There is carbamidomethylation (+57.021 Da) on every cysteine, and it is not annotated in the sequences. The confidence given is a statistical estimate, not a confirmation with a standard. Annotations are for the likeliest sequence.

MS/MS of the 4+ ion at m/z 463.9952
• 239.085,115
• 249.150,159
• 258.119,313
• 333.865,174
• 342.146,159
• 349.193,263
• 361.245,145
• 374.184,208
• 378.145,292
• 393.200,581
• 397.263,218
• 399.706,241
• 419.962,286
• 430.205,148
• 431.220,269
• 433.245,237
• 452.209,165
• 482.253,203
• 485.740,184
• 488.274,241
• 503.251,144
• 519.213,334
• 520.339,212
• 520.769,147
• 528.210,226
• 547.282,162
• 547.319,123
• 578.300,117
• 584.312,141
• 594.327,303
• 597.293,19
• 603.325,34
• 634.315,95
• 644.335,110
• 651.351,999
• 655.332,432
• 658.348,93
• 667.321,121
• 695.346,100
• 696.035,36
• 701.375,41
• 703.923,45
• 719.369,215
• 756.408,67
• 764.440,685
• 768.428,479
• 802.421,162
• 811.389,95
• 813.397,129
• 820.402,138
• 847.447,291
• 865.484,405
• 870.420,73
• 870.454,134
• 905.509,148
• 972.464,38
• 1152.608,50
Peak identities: 258.119 is b2, 397.263 is y3, 433.245 is y7++, 485.740 is b9-H2O++, 655.332 is y5, 768.428 is y6, 813.397 is b7-NH3, 865.484 is y7, 870.420 is b8-NH3, 1152.608 is y10-H2O
Best candidate: WAEKPAFGTPLEEHLK
Match confidence: fairly high
Modified residues: none | Calculated monoisotopic mass: 1851.9519 Da | Precursor mass error: -0.1 ppm | Backbone bonds with an ion: 5 of 15 | From protein: Rho GTPase-activating protein 17 (ARHGAP17, Q68EM7) | Protein's organism: Homo sapiens | Precursor neutral mass: 1851.952 Da | Residues the ladder does not order: W1-A2, E3-T9, H14-K16

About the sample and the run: Sample from Homo sapiens. The enzyme used for digestion was trypsin. What were the spectra measured on? timsTOF Pro. Peaks come from MaxQuant's processed lists, in which most multiply charged fragments are given as 1+.